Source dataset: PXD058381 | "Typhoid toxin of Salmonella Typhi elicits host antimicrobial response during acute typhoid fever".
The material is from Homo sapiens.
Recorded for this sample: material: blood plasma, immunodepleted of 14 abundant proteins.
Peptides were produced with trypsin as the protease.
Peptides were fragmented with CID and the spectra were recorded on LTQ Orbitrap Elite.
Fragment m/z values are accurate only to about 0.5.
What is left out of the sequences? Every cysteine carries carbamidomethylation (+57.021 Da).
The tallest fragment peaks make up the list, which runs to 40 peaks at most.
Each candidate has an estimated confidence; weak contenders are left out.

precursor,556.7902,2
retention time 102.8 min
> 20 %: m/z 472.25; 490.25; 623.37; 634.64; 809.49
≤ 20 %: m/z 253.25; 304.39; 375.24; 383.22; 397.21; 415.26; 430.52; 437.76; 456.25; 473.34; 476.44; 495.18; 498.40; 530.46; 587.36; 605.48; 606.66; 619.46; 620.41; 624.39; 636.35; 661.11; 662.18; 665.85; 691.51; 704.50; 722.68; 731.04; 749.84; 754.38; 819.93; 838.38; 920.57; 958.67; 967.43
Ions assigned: 375.24 [y3], 472.25 [b4-H2O], 473.34 [b4-H2O M+1], 476.44 [y4], 490.25 [b4], 619.46 [b5-H2O], 623.37 [y5], 624.39 [y5 M+1], 809.49 [y7], 920.57 [b8-H2O or y8-NH3]
Sequence: [Formyl]-FQSVFTVTR 0.90
Modifications: formylation on the N-terminus
Intensity explained: 45%
Bond coverage: 4 of 8
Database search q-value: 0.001
Protein: Complement C1q subcomponent subunit C (C1QC, P02747)
Position in protein: 118-126
Precursor neutral mass: 1111.566 Da
Order not shown by the fragments: F1-Q2, S3-V4, V7-R9